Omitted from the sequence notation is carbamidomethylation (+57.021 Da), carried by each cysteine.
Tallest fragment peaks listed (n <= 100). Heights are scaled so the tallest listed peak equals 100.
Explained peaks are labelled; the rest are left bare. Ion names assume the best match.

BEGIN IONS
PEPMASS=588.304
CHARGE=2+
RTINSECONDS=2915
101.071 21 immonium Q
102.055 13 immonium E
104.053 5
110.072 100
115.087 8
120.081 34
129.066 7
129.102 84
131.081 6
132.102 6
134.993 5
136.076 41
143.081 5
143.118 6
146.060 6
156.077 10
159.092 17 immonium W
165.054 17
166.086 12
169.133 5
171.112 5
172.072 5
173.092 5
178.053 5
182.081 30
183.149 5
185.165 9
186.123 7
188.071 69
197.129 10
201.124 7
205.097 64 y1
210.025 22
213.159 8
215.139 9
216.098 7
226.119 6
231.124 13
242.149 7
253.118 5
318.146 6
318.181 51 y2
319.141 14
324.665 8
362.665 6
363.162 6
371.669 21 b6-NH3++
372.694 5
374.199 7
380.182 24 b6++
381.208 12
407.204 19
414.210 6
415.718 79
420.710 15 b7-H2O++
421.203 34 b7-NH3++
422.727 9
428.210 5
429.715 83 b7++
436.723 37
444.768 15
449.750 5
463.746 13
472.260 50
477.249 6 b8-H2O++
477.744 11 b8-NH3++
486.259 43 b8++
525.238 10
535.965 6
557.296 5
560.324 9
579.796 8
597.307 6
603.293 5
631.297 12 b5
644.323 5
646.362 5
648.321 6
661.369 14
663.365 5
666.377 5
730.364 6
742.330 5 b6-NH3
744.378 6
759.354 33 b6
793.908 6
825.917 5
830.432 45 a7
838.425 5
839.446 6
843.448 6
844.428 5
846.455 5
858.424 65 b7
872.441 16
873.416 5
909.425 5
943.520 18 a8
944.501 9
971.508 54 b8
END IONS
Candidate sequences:
  KRGCEQVLW (prob. 95%)
Modified residues: only the fixed ones
Intensity explained: 37%
Bonds covered: 4 of 8
Source protein: Branched-chain-amino-acid aminotransferase, mitochondrial (BCAT2, O15382)
Position in protein: 246-254
Observed mass: 1174.593 Da
Residues whose order the peaks leave open: K1-E5

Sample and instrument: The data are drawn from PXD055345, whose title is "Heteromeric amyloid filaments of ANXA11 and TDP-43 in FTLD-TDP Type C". The sample derives from Homo sapiens. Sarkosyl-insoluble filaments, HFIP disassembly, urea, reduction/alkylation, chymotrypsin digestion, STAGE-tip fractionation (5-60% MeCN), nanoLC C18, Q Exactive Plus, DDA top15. The sample: material: prefrontal cortex, sarkosyl-insoluble filament extract; clinical group: FTLD-TDP type C; extract: sarkosyl-insoluble, chymotrypsin digest; fraction: 3. Protein digestion was performed with chymotrypsin. For these measurements the instrument was Q Exactive Plus and fragmentation was done by HCD.